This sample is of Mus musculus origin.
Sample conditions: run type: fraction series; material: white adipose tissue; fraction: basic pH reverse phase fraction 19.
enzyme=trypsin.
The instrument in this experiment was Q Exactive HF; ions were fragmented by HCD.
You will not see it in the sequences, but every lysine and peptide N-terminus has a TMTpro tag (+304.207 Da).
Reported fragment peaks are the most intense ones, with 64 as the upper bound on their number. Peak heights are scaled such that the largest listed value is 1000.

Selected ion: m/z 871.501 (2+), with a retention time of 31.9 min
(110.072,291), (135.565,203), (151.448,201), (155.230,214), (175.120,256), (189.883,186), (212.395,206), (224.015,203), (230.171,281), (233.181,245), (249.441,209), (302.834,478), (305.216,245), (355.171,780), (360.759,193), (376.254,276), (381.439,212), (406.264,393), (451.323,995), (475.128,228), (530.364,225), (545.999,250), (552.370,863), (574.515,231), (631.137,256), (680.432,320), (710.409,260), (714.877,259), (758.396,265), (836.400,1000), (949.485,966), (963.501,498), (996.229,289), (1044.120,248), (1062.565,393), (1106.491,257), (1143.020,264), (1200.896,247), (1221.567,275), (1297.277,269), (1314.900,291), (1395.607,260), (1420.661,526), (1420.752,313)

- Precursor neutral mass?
  1740.987 Da; that is (m/z − 1.00728) times 2.

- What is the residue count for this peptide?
  10 amino acid residues.

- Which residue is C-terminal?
  K (lysine).

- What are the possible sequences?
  {"TEEGDLLQTK": "99%"}

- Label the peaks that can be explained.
    305.216 intact tag
  406.264 b1
  451.323 y1
  552.370 y2
  680.432 y3
  836.400 b5
  949.485 b6
  1062.565 b7

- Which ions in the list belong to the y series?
  y1, y2 and y3.

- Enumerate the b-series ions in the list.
  b1, b5, b6 and b7.

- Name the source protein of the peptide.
  Structural maintenance of chromosomes protein 2 (Smc2, Q8CG48), residues 723 to 732.

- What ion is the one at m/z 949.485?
  The peak at m/z 949.485 is the ion b6, which here means the first 6 residues (TEEGDL), charge 1+.